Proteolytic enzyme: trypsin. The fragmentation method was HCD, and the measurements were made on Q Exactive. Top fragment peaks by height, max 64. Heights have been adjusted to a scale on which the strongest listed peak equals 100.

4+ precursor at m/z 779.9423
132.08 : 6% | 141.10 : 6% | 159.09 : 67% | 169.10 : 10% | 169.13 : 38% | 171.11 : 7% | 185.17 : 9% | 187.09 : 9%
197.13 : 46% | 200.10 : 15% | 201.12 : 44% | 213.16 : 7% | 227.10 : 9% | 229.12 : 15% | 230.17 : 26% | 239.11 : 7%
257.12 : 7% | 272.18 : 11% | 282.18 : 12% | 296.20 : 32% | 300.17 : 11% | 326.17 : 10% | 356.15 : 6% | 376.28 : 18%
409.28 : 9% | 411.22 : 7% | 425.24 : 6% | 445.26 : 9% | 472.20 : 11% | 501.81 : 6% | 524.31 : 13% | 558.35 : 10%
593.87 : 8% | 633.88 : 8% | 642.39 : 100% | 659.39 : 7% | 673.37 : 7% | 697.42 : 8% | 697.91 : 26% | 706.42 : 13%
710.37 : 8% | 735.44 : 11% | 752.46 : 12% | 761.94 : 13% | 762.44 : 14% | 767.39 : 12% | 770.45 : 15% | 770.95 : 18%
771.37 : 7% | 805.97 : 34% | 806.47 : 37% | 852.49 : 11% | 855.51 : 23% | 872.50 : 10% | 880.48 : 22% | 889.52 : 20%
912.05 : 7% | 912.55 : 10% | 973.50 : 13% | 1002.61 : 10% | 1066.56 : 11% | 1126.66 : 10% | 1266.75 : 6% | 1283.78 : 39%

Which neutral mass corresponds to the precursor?
Evaluating 4 × (m/z − 1.00728) gives 3115.740 Da.

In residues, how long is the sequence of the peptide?
26 residues in total.

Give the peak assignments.
y1 376.28, y4 752.46, y5 889.52, y5²⁺ 445.26, y6 1002.61, y6²⁺ 501.81, y7²⁺ 558.35, y8²⁺ 593.87, y9 1283.78, y9²⁺ 642.39, y10²⁺ 706.42, y11²⁺ 770.45, y12²⁺ 805.97, y13²⁺ 855.51, y14²⁺ 912.05, b2 229.12, b3 326.17, b4 425.24, b5 524.31, y4-NH3 735.44, y5-NH3 872.50, y9-NH3 1266.75, y9-NH3²⁺ 633.88, y10-NH3²⁺ 697.91, y11-NH3²⁺ 761.94, a2 201.12, int(PA-CO) 141.10, int(PA) 169.10, int(PV-CO) 169.13, int(GL) 171.11, int(VI-CO) 185.17, int(PV) 197.13, int(AQ) 200.10, int(VI) 213.16, int(QQ) 257.12, int(LW-CO) 272.18, int(PAL) 282.18, int(PVV) 296.20, int(LW) 300.17, int(IPVV) 409.28, imm(W) 159.09, tag ion 230.17, y11-NH3²⁺ M+1 762.44, y11²⁺ M+1 770.95, y12²⁺ M+1 806.47, y14²⁺ M+1 912.55

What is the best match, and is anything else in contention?
- DIPVVIDADGLWLVAQQPALIHGYRK(+229.16) (confidence 0.99)

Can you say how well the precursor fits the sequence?
Error +0.5 ppm vs. calculated m/z 779.9419.

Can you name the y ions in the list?
y1, y4, y5, y6, y7, y8, y9, y10, y11, y12, y13 and y14.